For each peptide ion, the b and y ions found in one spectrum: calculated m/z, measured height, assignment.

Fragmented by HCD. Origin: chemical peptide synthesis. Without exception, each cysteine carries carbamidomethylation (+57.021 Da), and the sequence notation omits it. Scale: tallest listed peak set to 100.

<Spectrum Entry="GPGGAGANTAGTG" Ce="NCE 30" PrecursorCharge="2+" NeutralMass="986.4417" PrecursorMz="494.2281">
<mz_values>155.081 177.087 212.103 234.108 269.124 340.162 397.183 468.220 582.263 683.311 754.348 776.353 811.369</mz_values>
<intensity_values>56 100 35 33 37 70 44 17 26 43 29 11 35</intensity_values>
<ann>"b2" "y2" "b3" "y3" "b4" "b5" "b6" "b7" "b8" "b9" "b10" "y10" "b11"</ann>
</Spectrum>

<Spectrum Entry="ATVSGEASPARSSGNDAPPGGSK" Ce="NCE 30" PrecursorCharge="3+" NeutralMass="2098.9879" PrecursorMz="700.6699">
<mz_values>173.092 234.145 359.193 445.241 542.293 613.330 699.342 742.858 778.377 842.898 871.409 871.416 914.925 964.459</mz_values>
<intensity_values>14 3 6 4 21 16 21 34 32 16 58 58 100 23</intensity_values>
<ann>"b2" "y2" "b4" "y5" "y6" "y7" "y15^2" "y16^2" "y17^2" "y18^2" "y19^2" "b10" "y20^2" "y21^2"</ann>
</Spectrum>

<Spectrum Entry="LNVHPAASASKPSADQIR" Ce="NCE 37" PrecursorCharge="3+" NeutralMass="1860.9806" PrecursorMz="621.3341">
<mz_values>175.119 228.134 288.203 352.198 393.709 416.262 464.262 531.289 602.326 689.358 699.870 768.400 786.410 1001.537 1398.734</mz_values>
<intensity_values>23 26 4 5 16 21 20 5 12 29 18 8 100 8 5</intensity_values>
<ann>"y1" "b2" "y2" "b7^2" "y7^2" "y3" "b4" "y4" "y5" "y6" "y14^2" "y15^2" "y7" "y9" "y14"</ann>
</Spectrum>

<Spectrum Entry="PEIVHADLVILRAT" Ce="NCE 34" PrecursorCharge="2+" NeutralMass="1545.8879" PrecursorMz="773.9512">
<mz_values>120.066 227.103 340.187 347.204 438.235 439.255 460.288 554.827 573.372 576.314 604.362 647.351 660.904 672.440 678.904 714.422 725.425 762.378 785.524 875.462 900.551 971.588 974.531 1087.615 1108.647 1207.716 1320.800 1449.842</mz_values>
<intensity_values>2 100 77 6 1 16 8 35 12 11 6 6 5 11 3 2 3 5 31 3 30 59 4 2 72 22 5 2</intensity_values>
<ann>"y1" "b2" "b3" "y3" "b8^2" "b4" "y4" "y10^2" "y5" "b5" "y11^2" "b6" "y12^2" "y6" "b12^2" "b13^2" "y13^2" "b7" "y7" "b8" "y8" "y9" "b9" "b10" "y10" "y11" "y12" "y13"</ann>
</Spectrum>

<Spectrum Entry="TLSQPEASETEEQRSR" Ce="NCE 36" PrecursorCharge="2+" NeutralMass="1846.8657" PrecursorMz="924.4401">
<mz_values>175.119 215.139 262.151 302.171 430.230 546.311 561.263 596.781 675.353 709.829 773.858 817.374 873.916 905.444 1192.555 1418.651</mz_values>
<intensity_values>17 64 14 13 3 18 5 41 10 100 4 40 13 16 6 21</intensity_values>
<ann>"y1" "b2" "y2" "b3" "b4" "y4" "y9^2" "y10^2" "y5" "y12^2" "y13^2" "y14^2" "y15^2" "y7" "y10" "y12"</ann>
</Spectrum>

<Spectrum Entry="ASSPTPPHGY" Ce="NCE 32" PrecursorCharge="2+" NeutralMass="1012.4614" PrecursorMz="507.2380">
<mz_values>159.076 182.081 239.103 246.108 285.637 336.161 343.161 376.162 384.687 428.203 444.209 473.214 570.267 671.315 768.367 855.400 942.432</mz_values>
<intensity_values>4 3 6 1 7 2 1 14 23 3 1 12 100 14 9 4 1</intensity_values>
<ann>"b2" "y1" "y2" "b3" "y5^2" "y6^2" "b4" "y3" "y7^2" "y8^2" "b5" "y4" "y5" "y6" "y7" "y8" "y9"</ann>
</Spectrum>

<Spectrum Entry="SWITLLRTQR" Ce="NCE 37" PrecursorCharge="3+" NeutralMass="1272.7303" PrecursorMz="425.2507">
<mz_values>175.119 274.119 280.667 303.178 337.209 387.203 393.751 404.225 435.763 444.275 500.817 560.326 593.856 673.410 714.419 786.494 870.520 887.542</mz_values>
<intensity_values>26 26 2 3 4 3 11 11 3 49 100 1 5 1 2 1 23 1</intensity_values>
<ann>"y1" "b2" "y4^2" "y2" "y5^2" "b3" "y6^2" "y3" "b7^2" "y7^2" "y8^2" "y4" "y9^2" "y5" "b6" "y6" "b7" "y7"</ann>
</Spectrum>

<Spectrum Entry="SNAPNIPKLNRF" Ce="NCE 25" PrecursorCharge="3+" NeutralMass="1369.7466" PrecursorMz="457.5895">
<mz_values>166.086 202.082 273.119 275.161 322.187 339.208 387.735 436.230 444.277 484.215 501.298 549.314 549.825 585.343 597.299 603.341 642.365 677.409 774.462 887.546 1001.589 1098.642</mz_values>
<intensity_values>2 50 10 1 1 1 21 2 5 1 17 5 100 84 1 1 9 1 26 1 1 1</intensity_values>
<ann>"y1" "b2" "b3" "y4^2" "y2" "y5^2" "y6^2" "y3" "y7^2" "b5" "y8^2" "y4" "y9^2" "y10^2" "b6" "b11^2" "y11^2" "y5" "y6" "y7" "y8" "y9"</ann>
</Spectrum>

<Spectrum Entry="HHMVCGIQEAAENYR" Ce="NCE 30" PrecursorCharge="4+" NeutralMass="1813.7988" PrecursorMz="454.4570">
<mz_values>175.119 253.121 275.125 321.814 326.656 333.136 338.182 361.647 406.166 418.189 426.696 452.225 482.218 505.234 546.739 581.268 582.258 652.305 665.265 722.286 835.370 852.385 963.429</mz_values>
<intensity_values>20 1 15 4 4 6 11 29 6 31 13 51 35 18 28 68 23 100 12 51 44 10 9</intensity_values>
<ann>"y1" "b4^2" "b2" "b8^3" "y5^2" "b5^2" "y2" "b6^2" "b3" "b7^2" "y7^2" "y3" "b8^2" "b4" "b9^2" "y4" "b10^2" "y5" "b5" "b6" "b7" "y7" "b8"</ann>
</Spectrum>

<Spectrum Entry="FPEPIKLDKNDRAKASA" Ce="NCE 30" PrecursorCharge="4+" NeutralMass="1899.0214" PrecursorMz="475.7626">
<mz_values>177.087 245.128 248.124 302.182 320.846 374.171 376.219 396.883 413.247 416.717 439.581 447.256 470.761 477.276 480.765 509.626 538.278 552.641 575.321 584.308 584.992 591.830 594.820 603.357 649.343 658.868 712.403 715.410 718.384 763.936 828.457 832.427 960.522 1075.549 1188.633 1316.728</mz_values>
<intensity_values>7 8 1 4 1 4 1 6 1 2 4 1 1 3 17 100 14 13 1 2 79 1 20 2 1 24 2 6 1 57 4 3 1 2 1 1</intensity_values>
<ann>"y2" "b2" "y3" "y6^2" "y9^3" "b3" "y4" "y11^3" "b7^2" "y8^2" "y12^3" "y5" "b8^2" "y13^3" "y9^2" "y14^3" "y10^2" "y15^3" "b15^3" "b5" "y16^3" "b10^2" "y11^2" "y6" "b11^2" "y12^2" "b6" "y13^2" "y7" "y14^2" "y15^2" "y8" "y9" "y10" "y11" "y12"</ann>
</Spectrum>

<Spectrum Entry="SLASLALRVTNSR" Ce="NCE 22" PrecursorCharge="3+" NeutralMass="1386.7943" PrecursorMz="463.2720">
<mz_values>175.119 201.123 272.160 359.193 366.709 376.194 406.753 423.251 458.770 472.277 477.242 515.312 543.314 558.828 563.833 576.310 594.346 650.888</mz_values>
<intensity_values>1 12 2 1 1 1 1 1 4 1 1 4 1 19 1 1 100 1</intensity_values>
<ann>"y1" "b2" "b3" "b4" "y6^2" "y3" "b8^2" "y7^2" "y8^2" "b5" "y4" "y9^2" "b6" "y10^2" "b11^2" "y5" "y11^2" "y12^2"</ann>
</Spectrum>

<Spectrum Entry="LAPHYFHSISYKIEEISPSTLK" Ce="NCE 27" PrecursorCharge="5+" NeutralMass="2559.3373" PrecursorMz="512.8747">
<mz_values>147.113 181.126 185.128 260.197 273.168 316.684 361.245 419.240 433.719 448.277 477.235 533.777 545.329 562.959 577.293 582.303 605.974 632.361 643.668 658.825 660.354 672.679 722.872 747.906 843.936 908.457</mz_values>
<intensity_values>17 2 23 11 63 9 15 3 6 31 8 3 100 2 4 11 43 26 12 4 4 6 6 5 4 10</intensity_values>
<ann>"y1" "y3^2" "b2" "y2" "y5^2" "y6^2" "y3" "b4" "b7^2" "y4" "b8^2" "b9^2" "y5" "b14^3" "b10^2" "b5" "b15^3" "y6" "b16^3" "b11^2" "y17^3" "b17^3" "b12^2" "y13^2" "b14^2" "b15^2"</ann>
</Spectrum>